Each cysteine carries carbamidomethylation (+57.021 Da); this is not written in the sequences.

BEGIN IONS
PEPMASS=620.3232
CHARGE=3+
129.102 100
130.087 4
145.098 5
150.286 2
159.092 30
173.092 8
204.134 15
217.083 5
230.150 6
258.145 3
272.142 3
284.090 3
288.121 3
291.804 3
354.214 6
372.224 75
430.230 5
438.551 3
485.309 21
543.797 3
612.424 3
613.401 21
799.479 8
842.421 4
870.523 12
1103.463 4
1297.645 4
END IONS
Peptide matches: {"ATKEEVDSEAWKLPAGK": "99%"}
Molecular formula: C82H131N21O28; Calculated mass: 1857.9472 Da; Precursor mass error: +0.3 ppm; Backbone bonds with an ion: 9 of 16; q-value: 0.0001; Taxon: Nitrososphaera viennensis; Neutral mass: 1857.948 Da; Order not shown by the fragments: A1-T2, K3-E4, E5-D7, S8-E9, P14-A15, G16-K17
Fragment annotation: 129.102 = y1-H2O; 372.224 = y4; 159.092 = imm. W; 485.309 = y5; 613.401 = y6; 204.134 = y2; 870.523 = y8; 173.092 = b2; 799.479 = y7; 230.150 = TK internal; 354.214 = y4-H2O; 145.098 = a2; 217.083 = SE internal; 430.230 = b4; 130.087 = y1-NH3; 543.797 = y10²⁺; 288.121 = SEA internal; 258.145 = y3-NH3

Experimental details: The sample material stems from Nitrososphaera viennensis EN76. Sample conditions: strain: EN76; material: cells; treatment: copper limitation (TETA chelator); time: 13 days; extract: TRIzol protein extract. The sample was digested using trypsin. MS/MS acquired on Q Exactive Plus. Peaks come from MaxQuant's processed lists, in which most multiply charged fragments are given as 1+.